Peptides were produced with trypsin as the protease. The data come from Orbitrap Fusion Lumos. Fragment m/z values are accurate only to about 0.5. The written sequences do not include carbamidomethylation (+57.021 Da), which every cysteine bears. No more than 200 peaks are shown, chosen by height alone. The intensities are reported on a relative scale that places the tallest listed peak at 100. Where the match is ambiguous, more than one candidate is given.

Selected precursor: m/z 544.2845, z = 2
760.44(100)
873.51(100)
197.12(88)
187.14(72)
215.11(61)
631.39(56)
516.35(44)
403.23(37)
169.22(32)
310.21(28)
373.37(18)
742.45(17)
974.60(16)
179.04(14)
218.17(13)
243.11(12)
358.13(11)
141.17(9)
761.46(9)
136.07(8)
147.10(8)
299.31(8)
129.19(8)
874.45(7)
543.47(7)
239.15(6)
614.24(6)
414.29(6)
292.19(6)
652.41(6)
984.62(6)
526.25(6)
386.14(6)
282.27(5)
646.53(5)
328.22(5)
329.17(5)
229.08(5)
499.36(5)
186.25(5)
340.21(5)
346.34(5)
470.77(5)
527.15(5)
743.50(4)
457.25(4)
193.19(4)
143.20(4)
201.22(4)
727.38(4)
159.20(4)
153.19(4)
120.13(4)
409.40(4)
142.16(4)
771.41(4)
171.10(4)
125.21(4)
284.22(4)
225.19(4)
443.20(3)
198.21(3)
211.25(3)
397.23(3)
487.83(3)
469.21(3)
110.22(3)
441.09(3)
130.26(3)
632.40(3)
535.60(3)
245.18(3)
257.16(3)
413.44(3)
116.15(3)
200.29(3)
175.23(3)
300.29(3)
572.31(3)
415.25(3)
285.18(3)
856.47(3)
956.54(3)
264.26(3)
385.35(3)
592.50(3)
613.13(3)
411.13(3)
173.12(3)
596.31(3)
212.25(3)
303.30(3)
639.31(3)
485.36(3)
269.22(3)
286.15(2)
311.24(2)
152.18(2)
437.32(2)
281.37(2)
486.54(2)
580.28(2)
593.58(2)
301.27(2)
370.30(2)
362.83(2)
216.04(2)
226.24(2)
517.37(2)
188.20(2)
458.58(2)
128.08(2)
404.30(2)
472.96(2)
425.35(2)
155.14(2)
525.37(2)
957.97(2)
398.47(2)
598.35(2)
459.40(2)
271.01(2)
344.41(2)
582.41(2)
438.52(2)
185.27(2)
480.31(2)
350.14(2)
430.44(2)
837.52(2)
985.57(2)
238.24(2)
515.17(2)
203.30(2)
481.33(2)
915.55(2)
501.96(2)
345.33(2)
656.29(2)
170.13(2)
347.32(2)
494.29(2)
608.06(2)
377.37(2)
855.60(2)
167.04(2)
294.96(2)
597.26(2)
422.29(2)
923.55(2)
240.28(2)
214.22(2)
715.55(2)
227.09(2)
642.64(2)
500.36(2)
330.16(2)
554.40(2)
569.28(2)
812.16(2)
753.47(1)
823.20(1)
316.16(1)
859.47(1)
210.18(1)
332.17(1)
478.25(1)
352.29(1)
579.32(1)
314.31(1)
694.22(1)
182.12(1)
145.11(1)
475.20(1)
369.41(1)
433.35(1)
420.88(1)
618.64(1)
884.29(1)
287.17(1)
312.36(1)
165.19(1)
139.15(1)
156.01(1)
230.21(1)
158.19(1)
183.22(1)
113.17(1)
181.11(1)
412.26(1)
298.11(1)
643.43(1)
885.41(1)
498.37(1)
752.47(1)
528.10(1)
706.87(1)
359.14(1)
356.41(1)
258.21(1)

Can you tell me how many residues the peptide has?
10 amino acid residues.

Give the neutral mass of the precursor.
That works out to 1086.554 Da: (m/z − 1.00728) × 2.

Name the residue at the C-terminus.
That is lysine (K).

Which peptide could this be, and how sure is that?
[Acetyl]-ATLEDLGQAK
P(correct): 90%

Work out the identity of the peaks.
y7 (760.44), y8 (873.51), b2-H2O (197.12), a2 (187.14), b2 (215.11), y6 (631.39), y5 (516.35), y4 (403.23), b3-H2O (310.21), b7 or y7-H2O (742.45), y9 (974.60), y2 (218.17), y7 isotope (761.46), y1 (147.10), y1-H2O (129.19), y8 isotope (874.45), y5-NH3 (499.36), y3 (346.34), b4 (457.25), y6 isotope (632.40), b5 (572.31), y8-NH3 (856.47), y9-H2O (956.54), y5 isotope (517.37), y4 isotope (404.30), y5-NH3 isotope (500.36)

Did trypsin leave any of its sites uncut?
No missed cleavages.